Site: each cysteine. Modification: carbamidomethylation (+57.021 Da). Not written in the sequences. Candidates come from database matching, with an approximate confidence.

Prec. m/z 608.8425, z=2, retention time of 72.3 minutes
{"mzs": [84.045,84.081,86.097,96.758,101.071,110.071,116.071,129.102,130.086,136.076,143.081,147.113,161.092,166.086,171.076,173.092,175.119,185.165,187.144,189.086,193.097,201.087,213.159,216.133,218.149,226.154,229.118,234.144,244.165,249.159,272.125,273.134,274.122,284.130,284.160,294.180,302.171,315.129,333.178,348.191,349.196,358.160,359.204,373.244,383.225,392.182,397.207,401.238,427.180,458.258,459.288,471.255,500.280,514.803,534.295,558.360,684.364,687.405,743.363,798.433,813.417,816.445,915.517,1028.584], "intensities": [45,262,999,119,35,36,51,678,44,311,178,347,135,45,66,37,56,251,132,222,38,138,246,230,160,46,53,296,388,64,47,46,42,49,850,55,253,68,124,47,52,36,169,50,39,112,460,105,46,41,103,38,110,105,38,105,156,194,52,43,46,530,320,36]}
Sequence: STLVEEVSKPK, near certain
Molecular formula: C53H93N13O19
Calculated monoisotopic mass: 1215.6711 Da
Precursor error: -0.5 ppm
Share of listed intensity explained: 66%
Backbone bonds with an ion: 8 of 10
Source protein: Acylamino-acid-releasing enzyme (TRIADDRAFT_24080, B3RUX4)
Position in protein: 137-147
Stretches of unproven order: S1-T2, S8-K9
Fragment annotation: 86.097 Imm-L/I, 284.160 b3-H2O, 129.102 y1-H2O, 816.445 y7, 244.165 y2, 147.113 y1, 915.517 y8, 84.081 Imm-K-NH3, 302.171 b3, 185.165 int. LV-CO, 213.159 int. LV, 216.133 int. SK, 189.086 b2, 687.405 y6, 161.092 a2, 401.238 b4, 514.803 y9++, 558.360 y5, 459.288 y4, 171.076 b2-H2O, 229.118 int. VE, 373.244 a4, 226.154 y2-H2O, 84.045 Imm-E-H2O, 130.086 y1-NH3, 798.433 y7-H2O, 458.258 y8++, 383.225 b4-H2O, 358.160 int. VEE

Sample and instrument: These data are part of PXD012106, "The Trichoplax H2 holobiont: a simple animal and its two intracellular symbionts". Sample species: Trichoplax sp. H2. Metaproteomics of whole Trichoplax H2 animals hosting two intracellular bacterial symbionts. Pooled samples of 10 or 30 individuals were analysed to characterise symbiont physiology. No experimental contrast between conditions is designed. Digestion protease: trypsin. Acquisition: HCD on Q Exactive.